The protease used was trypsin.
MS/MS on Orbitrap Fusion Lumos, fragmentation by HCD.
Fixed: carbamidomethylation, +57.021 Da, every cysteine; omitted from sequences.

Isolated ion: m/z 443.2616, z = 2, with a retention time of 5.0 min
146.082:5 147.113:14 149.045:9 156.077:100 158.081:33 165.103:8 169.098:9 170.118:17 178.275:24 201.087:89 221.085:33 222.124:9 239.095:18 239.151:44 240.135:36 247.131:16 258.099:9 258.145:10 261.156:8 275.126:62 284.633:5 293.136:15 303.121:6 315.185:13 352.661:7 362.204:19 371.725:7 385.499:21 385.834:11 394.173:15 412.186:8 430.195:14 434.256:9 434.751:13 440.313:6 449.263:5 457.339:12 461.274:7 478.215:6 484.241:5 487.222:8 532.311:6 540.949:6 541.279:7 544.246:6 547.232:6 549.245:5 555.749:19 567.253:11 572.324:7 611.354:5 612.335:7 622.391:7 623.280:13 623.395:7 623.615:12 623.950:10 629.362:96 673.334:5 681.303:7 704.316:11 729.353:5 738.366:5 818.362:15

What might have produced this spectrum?
QKPAVTNK 0.99

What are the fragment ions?
147.113 (y1), 239.151 (b2-18), 240.135 (b2-17), 258.145 (y5-17^2), 261.156 (y2), 315.185 (y6^2), 362.204 (y3), 434.256 (prec-18^2), 434.751 (prec-17^2), 461.274 (y4), 532.311 (y5), 611.354 (y6-18), 612.335 (y6-17), 629.362 (y6)